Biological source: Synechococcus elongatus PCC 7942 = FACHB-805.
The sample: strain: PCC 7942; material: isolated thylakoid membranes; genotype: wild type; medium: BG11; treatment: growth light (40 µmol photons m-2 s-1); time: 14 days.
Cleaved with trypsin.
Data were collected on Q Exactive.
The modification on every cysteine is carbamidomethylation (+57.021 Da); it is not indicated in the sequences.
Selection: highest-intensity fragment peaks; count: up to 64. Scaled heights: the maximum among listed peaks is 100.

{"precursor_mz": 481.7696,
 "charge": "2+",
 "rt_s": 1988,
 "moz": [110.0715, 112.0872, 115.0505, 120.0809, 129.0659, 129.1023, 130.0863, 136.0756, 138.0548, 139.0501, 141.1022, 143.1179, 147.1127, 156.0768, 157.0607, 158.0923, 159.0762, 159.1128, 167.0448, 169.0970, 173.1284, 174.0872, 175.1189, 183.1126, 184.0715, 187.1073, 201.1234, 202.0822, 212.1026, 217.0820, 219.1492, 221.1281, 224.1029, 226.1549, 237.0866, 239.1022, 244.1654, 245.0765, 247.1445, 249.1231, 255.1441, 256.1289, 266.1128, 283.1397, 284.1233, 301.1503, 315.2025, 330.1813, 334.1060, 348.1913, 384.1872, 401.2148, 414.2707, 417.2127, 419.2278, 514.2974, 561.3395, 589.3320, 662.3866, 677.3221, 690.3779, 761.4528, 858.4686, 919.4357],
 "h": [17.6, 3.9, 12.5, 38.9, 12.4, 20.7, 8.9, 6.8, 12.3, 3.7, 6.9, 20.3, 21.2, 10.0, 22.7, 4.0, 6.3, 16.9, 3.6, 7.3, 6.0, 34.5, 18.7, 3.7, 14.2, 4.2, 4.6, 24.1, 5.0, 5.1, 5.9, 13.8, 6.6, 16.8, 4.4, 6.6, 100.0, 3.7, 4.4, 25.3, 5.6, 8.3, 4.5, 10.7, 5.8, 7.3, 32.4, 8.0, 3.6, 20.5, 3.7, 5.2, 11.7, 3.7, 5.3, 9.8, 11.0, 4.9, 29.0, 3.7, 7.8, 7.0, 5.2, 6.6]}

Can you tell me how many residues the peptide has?
Length: 9 residues.

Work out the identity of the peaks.
| m/z | ion |
|---|---|
| 120.0809 | imm F |
| 129.1023 | y(1)-H2O |
| 130.0863 | y(1)-NH3 |
| 141.1022 | int AP-CO |
| 147.1127 | y(1) |
| 159.1128 | int SV-CO |
| 169.0970 | int AP |
| 173.1284 | int VT-CO |
| 174.0872 | a(2) |
| 183.1126 | int VT-H2O |
| 184.0715 | b(2)-H2O |
| 187.1073 | int SV |
| 201.1234 | int VT |
| 202.0822 | b(2) |
| 219.1492 | int FV-CO |
| 221.1281 | int TF-CO |
| 226.1549 | y(2)-H2O |
| 244.1654 | y(2) |
| 247.1445 | int FV |
| 249.1231 | int TF |
| 283.1397 | b(3)-H2O |
| 284.1233 | b(3)-NH3 |
| 301.1503 | b(3) |
| 315.2025 | y(3) |
| 330.1813 | int VTF-H2O |
| 348.1913 | int VTF |
| 384.1872 | b(4)-H2O |
| 414.2707 | y(4) |
| 419.2278 | int TFVA |
| 561.3395 | y(5) |
| 662.3866 | y(6) |
| 761.4528 | y(7) |

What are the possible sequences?
NSVTFVAPK (confidence 99%)

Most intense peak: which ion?
The peak at m/z 244.1654 belongs to y(2), i.e. the last 2 residues (PK), charge 1+.

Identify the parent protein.
Trigger factor (tig, Q935Z3), residues 429 to 437; it is shared, with other genes numbering 1.

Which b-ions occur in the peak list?
b2 and b3.

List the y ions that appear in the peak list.
y1, y2, y3, y4, y5, y6 and y7.